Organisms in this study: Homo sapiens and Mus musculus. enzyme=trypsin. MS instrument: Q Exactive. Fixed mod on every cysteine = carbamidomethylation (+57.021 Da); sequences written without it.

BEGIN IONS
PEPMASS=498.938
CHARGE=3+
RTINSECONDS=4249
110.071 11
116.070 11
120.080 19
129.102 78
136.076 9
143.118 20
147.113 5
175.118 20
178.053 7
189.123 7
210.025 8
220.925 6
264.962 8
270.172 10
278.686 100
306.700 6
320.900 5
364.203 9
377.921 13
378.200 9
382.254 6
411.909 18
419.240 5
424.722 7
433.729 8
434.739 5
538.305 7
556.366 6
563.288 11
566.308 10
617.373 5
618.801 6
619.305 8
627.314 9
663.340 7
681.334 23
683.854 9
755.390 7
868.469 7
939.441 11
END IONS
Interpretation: KLQFFCDPRKR
Conf.: high, 99%
Modifications: only the fixed ones; Theoretical neutral mass: 1493.7925 Da; Matched intensity: 40%; Bonds covered: 5 of 10; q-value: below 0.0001; Source protein: Acylglycerol kinase, mitochondrial (AGK, Q53H12); Location: 403-413; Protein's organism: Homo sapiens; Precursor neutral mass: 1493.792 Da
Assignments: 120.080 = Imm-F, 175.118 = y1, 270.172 = y4-NH3²⁺, 278.686 = y4²⁺, 382.254 = PRK internal, 556.366 = y4, 563.288 = y8²⁺, 618.801 = y9-NH3²⁺, 619.305 = y9-NH3²⁺ iso1, 627.314 = y9²⁺, 683.854 = y10²⁺, 939.441 = b7